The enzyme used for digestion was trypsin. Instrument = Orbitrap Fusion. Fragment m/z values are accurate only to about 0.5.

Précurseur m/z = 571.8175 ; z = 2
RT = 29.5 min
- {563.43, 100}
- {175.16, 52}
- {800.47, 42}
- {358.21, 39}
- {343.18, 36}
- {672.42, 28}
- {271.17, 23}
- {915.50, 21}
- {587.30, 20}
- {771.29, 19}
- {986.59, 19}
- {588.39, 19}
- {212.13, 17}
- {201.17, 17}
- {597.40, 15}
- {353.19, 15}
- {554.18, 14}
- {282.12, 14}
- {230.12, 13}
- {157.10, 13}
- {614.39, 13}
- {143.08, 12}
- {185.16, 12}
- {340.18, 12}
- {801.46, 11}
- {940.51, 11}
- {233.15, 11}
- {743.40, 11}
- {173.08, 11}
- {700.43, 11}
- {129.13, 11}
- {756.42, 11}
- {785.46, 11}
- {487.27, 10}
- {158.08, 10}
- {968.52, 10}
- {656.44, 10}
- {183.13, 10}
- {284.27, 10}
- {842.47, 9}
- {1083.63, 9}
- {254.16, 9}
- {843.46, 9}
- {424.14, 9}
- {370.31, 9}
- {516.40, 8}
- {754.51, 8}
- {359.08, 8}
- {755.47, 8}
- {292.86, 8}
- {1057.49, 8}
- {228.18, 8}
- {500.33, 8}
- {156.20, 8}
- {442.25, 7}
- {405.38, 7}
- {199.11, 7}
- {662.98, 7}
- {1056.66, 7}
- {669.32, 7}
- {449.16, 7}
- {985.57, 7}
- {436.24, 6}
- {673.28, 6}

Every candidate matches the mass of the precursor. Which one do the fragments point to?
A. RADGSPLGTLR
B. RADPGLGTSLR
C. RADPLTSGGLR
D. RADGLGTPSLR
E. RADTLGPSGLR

Option: A; peptide: RADGSPLGTLR. b and y ions matched to peaks: 12 for A, 7 for B, 7 for C, 8 for D and 8 for E.

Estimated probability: 99%
Interpreted peaks: 175.16 -> y1+ | 656.44 -> y6+ | 743.40 -> y7+ | 800.47 -> y8+ | 915.50 -> y9+ | 986.59 -> y10+ | 228.18 -> b2+ | 343.18 -> b3+ | 487.27 -> b5+ | 292.86 -> b6++ | 754.51 -> b8+ | 968.52 -> b10+ | 157.10 -> y1-H2O+ | 449.16 -> y9-H2O++ | 129.13 -> a1+ | 669.32 -> a7+ | 940.51 -> a10+ | 271.17 -> y2-NH3+ or y5-H2O++ | 801.46 -> y8+ 13C